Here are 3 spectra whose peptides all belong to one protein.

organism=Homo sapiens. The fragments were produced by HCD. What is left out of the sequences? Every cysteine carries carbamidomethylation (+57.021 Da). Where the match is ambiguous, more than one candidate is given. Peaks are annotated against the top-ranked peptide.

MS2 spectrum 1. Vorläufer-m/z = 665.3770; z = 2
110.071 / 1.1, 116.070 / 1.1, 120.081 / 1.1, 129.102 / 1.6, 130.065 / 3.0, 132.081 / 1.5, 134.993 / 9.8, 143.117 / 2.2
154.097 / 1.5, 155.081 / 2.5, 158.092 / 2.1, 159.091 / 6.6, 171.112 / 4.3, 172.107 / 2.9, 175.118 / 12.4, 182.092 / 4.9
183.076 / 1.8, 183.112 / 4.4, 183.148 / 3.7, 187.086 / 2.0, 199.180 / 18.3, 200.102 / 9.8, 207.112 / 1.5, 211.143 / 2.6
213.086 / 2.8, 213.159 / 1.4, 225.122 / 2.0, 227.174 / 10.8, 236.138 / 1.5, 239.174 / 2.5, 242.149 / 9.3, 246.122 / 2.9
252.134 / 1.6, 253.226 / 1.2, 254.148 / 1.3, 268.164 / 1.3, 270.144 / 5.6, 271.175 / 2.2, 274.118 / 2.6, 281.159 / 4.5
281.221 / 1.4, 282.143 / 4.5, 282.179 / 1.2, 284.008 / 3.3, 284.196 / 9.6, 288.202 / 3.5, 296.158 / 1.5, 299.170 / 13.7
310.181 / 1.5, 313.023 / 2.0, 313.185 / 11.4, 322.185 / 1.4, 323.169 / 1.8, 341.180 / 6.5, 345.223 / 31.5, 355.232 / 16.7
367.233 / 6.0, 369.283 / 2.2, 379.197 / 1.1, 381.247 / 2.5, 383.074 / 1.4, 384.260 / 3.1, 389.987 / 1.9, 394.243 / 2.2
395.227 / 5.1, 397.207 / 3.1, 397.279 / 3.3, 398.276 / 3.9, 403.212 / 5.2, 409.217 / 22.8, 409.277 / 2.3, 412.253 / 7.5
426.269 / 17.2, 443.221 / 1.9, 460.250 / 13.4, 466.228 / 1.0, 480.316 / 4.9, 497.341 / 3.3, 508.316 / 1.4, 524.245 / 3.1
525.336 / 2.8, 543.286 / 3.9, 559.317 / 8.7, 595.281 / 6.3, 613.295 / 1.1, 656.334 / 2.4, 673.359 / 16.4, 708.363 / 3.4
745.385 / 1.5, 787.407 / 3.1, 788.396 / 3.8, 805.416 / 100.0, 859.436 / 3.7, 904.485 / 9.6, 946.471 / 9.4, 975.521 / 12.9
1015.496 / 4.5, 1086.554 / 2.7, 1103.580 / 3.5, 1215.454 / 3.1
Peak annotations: 175.118 y1, 322.185 y2, 409.217 y3, 524.245 y4, 595.281 y5, 708.363 y6, 805.416 y7, 403.212 y7^2, 904.485 y8, 975.521 y9, 1103.580 y10, 227.174 b2, 355.232 b3, 426.269 b4, 525.336 b5, 158.092 y1-17, 787.407 y7-18, 788.396 y7-17, 1086.554 y10-17, 543.286 y10-18^2, 508.316 b5-17, 199.180 a2, 398.276 a4, 497.341 a5, 143.117 internal AV-28, 171.112 internal AV, 172.107 internal QA-28, 183.148 internal PL-28, 200.102 internal QA, 211.143 internal PL, 242.149 internal LQ, 268.164 internal AVP, 282.179 internal PLA, 299.170 internal QAV, 313.185 internal LQA, 381.247 internal AVPL, 397.207 internal PLAD, 412.253 internal LQAV, 120.081 imm F
Peptide: LLQAVPLADSFR, probability 0.99

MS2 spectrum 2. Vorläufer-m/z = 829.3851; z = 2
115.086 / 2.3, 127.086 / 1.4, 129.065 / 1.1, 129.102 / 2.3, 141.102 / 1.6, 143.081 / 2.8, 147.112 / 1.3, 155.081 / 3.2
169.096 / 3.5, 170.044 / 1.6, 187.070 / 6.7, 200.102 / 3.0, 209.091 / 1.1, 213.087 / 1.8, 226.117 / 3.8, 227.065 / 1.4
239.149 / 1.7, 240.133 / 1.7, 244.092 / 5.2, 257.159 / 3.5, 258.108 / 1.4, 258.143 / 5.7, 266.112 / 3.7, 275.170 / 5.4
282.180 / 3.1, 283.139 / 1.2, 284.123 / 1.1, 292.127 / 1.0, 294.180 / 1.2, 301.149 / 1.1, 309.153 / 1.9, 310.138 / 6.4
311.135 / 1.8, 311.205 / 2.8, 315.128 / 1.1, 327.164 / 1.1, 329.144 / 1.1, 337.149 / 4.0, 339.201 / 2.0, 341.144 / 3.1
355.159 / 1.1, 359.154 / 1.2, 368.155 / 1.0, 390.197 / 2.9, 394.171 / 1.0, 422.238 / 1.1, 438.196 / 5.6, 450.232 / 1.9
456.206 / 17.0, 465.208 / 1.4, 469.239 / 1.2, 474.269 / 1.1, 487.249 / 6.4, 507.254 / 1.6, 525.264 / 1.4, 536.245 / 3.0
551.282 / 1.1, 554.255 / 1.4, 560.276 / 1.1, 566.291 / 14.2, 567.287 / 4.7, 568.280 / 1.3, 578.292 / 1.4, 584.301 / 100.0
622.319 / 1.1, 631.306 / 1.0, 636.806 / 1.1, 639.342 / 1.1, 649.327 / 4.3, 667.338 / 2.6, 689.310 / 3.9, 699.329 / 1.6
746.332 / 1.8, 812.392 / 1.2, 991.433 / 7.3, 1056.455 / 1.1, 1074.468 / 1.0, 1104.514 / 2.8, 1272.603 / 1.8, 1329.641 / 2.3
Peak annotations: 147.112 y1, 275.170 y2, 390.197 y3, 487.249 y4, 584.301 y5, 699.329 y6, 991.433 y8, 1104.514 y9, 1272.603 y11, 636.806 y11^2, 143.081 b2, 200.102 b3, 329.144 b4, 554.255 b7, 667.338 b8, 1074.468 b11, 129.102 y1-18, 257.159 y2-18, 258.143 y2-17, 469.239 y4-18, 566.291 y5-18, 311.135 b4-18, 368.155 b5-18, 465.208 b6-18, 536.245 b7-18, 649.327 b8-18, 812.392 b9-18, 1056.455 b11-18, 115.086 a2, 301.149 a4, 639.342 a8, 127.086 internal GP-28, 129.065 internal AG, 141.102 internal PA-28, 155.081 internal GP, 169.096 internal PA, 187.070 internal GE, 213.087 internal DP, 226.117 internal GPA, 244.092 internal DQ, 258.108 internal AGE, 266.112 internal EGP-18, 282.180 internal PAL, 284.123 internal EGP, 310.138 internal DPP, 315.128 internal AGEG, 339.201 internal GPAL, 341.144 internal PDQ, 355.159 internal EGPA, 438.196 internal PPDQ, 689.310 internal PALYED
Peptide: AAGEGPALYEDPPDQK, probability 0.99

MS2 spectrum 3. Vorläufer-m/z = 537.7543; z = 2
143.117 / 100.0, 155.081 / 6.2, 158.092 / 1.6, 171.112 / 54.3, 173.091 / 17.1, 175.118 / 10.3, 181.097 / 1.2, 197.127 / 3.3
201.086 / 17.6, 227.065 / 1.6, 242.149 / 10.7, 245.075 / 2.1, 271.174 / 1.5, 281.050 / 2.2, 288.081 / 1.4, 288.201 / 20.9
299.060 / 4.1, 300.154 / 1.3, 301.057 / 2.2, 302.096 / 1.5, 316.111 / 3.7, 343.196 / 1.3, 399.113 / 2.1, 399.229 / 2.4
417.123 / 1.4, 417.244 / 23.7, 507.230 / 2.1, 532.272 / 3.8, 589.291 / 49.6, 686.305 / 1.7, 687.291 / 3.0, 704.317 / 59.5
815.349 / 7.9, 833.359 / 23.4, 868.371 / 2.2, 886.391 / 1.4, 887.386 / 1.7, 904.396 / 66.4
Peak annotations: 175.118 y1, 288.201 y2, 417.244 y3, 532.272 y4, 589.291 y5, 704.317 y6, 833.359 y7, 904.396 y8, 171.112 b2, 242.149 b3, 158.092 y1-17, 271.174 y2-17, 399.229 y3-18, 686.305 y6-18, 687.291 y6-17, 815.349 y7-18, 886.391 y8-18, 143.117 a2, 173.091 internal AE-28, 201.086 internal AE, 227.065 internal ED-18, 245.075 internal ED, 288.081 internal DGD, 300.154 internal VAE, 302.096 internal EDG, 316.111 internal AED, 417.123 internal EDGD
Peptide: AVAEDGDELR, probability 0.99

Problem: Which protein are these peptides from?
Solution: DNA repair nuclease/redox regulator APEX1 (APEX1, P27695).

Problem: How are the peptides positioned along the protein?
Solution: AVAEDGDELR (9-18), AAGEGPALYEDPPDQK (37-52), LLQAVPLADSFR (243-254).

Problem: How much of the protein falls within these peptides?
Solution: The coverage comes to 38 of 318 residues, or 12%.